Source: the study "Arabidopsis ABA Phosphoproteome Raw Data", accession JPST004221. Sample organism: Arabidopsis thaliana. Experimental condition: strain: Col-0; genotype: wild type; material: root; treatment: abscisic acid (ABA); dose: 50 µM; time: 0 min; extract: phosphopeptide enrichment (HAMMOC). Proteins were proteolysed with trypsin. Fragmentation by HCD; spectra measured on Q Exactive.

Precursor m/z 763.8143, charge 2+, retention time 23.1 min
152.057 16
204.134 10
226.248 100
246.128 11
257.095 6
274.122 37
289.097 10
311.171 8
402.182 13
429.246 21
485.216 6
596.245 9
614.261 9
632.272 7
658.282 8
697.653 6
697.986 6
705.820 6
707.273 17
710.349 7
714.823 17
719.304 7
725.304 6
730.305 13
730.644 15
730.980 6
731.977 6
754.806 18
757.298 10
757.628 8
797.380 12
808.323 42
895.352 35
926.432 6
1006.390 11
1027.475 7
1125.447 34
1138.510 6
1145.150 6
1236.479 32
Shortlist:
* LC(+57.02)QTESPDS(+79.97)PQGK - 0.99
Calculated monoisotopic mass: 1525.6120 Da
Precursor error: +1.3 ppm
Explained intensity: 63%
Bond coverage: 8 of 12
Fragment assignments: y2 204.134; a2 246.128; b2 274.122; int. C(+57.02)Q 289.097; b3 402.182; y4 429.246; b4-H2O 485.216; y5 596.245; b5-H2O 614.261; b5 632.272; y12-H3PO4^2+ 658.282; y12^2+ 707.273; y7-H3PO4 710.349; parent-H3PO4^2+ 714.823; b6 719.304; parent-H2O^2+ 754.806; y8-H3PO4 797.380; y7 808.323; y8 895.352; y9-H3PO4 926.432; y9-H2O 1006.390; y10-H3PO4 1027.475; y10 1125.447; y11-NH3 1236.479